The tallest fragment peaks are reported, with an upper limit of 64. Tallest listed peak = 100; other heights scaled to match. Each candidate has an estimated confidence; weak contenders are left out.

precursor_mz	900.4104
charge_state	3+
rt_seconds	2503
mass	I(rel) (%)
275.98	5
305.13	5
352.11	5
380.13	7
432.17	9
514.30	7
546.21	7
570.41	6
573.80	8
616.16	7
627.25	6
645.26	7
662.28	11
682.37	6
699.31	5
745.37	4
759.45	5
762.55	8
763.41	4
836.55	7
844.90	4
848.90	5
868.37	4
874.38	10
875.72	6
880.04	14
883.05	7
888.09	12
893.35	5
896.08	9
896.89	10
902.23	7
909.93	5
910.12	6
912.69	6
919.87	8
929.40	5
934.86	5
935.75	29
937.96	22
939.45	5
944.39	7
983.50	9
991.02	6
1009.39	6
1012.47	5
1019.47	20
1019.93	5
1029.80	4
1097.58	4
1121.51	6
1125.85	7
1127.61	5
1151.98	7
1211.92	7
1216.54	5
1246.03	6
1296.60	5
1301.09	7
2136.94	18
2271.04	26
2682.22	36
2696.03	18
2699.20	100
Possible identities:
1) TSNEMVYGEDWEIKNGTPYFYR (0.60)
Fragment matches: y5 745.37 | y13++ 844.90 | y16++ 1019.47 | b4 432.17 | b6 662.28 | b6-NH3 645.26 | parent 2699.20

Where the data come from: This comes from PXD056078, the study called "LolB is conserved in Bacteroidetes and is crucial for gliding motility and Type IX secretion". Sample species: Flavobacterium johnsoniae. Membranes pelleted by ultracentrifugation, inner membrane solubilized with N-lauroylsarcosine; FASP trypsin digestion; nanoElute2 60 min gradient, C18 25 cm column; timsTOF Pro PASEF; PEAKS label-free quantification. The proteins were cleaved with trypsin. The instrument was timsTOF Pro.